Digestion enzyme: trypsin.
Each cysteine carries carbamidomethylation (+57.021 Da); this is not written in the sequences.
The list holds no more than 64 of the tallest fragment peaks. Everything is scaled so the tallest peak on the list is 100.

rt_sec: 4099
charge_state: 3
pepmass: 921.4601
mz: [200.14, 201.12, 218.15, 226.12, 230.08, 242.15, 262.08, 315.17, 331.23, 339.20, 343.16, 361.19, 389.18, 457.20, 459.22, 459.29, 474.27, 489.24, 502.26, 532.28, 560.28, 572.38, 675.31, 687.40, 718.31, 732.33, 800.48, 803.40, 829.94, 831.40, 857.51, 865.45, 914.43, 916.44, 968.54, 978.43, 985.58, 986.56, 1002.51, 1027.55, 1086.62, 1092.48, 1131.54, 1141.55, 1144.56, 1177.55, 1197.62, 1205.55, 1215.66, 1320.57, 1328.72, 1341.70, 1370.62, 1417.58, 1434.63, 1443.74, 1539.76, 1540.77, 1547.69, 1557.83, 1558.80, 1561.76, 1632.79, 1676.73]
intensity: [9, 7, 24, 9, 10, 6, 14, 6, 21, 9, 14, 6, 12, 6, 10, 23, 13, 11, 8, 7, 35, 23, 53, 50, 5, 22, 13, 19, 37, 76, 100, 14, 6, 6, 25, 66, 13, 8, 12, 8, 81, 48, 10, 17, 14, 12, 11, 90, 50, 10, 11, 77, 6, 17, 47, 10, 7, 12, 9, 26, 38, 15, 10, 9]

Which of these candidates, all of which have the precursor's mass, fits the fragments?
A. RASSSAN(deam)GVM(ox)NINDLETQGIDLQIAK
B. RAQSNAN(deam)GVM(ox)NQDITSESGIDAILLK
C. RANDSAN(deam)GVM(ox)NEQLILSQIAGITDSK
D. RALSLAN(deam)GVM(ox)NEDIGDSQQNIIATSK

The answer is A, RASSSAN(deam)GVM(ox)NINDLETQGIDLQIAK. Series b and y, matched ions: 23 for A, 0 for B, 0 for C and 1 for D.

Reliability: firm, 99%
Ions assigned:
  200.14 y2-H2O
  201.12 y2-NH3
  218.15 y2
  230.08 int. ND
  242.15 int. LQ
  262.08 int. M(ox)N
  331.23 y3
  343.16 int. IND
  457.20 int. NIND
  459.29 y4
  489.24 b5
  532.28 a6
  560.28 b6
  572.38 y5
  675.31 b7
  687.40 y6
  732.33 b8
  800.48 y7
  803.40 a9
  831.40 b9
  857.51 y8
  914.43 b10-CH4SO
  968.54 y9-NH3
  978.43 b10
  985.58 y9
  1086.62 y10
  1092.48 b11
  1205.55 b12
  1215.66 y11
  1328.72 y12
  1417.58 b14-NH3
  1434.63 b14
  1540.77 y14-NH3
  1547.69 b15
  1557.83 y14
  1676.73 b16